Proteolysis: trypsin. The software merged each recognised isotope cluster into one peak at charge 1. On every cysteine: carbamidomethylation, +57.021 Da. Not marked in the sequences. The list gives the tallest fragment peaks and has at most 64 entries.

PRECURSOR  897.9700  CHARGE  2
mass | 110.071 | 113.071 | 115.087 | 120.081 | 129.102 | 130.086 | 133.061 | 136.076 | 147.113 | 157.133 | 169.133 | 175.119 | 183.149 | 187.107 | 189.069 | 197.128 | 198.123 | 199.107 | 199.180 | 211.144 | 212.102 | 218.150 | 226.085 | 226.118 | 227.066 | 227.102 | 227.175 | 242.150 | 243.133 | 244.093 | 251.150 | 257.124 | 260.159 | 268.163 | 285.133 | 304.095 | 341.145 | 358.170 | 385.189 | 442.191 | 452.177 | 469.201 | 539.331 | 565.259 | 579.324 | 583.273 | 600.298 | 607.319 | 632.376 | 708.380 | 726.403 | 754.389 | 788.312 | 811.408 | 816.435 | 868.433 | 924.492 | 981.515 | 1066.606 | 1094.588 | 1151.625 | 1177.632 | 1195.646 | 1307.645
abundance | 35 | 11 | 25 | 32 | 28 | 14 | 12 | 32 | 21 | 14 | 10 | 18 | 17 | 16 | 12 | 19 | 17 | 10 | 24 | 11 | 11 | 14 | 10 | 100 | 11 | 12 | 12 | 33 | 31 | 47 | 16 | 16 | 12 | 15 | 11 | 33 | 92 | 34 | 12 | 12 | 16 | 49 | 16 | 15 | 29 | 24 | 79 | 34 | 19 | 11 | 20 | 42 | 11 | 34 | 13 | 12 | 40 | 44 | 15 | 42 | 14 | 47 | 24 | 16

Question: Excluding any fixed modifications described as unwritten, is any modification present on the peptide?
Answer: No, none.

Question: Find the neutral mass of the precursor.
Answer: 1793.925 Da, where the mass equals 2 times (m/z − 1.00728).

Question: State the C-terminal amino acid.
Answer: Leucine or isoleucine, i.e. L/I.

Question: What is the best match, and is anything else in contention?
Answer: LLDQHFGLGLTPQDQL - 0.99

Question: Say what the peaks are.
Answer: 110.071 = H immonium; 120.081 = F immonium; 199.180 = a2; 227.175 = b2; 242.150 = y2-18; 243.133 = y2-17; 260.159 = y2; 341.145 = internal PQD; 442.191 = internal TPQD; 469.201 = internal PQDQ; 579.324 = a5; 583.273 = y5-17; 600.298 = y5; 607.319 = b5; 754.389 = b6; 811.408 = b7; 924.492 = b8; 981.515 = b9; 1177.632 = b11-18; 1195.646 = b11

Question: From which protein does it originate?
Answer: Heat shock protein (SFRICE022535.2, A0A2H1WH29, Spodoptera frugiperda), residues 20 to 35 (not unique: other genes encoding it, 2).

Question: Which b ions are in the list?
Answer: b2, b5, b6, b7, b8, b9 and b11.

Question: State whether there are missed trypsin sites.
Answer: No.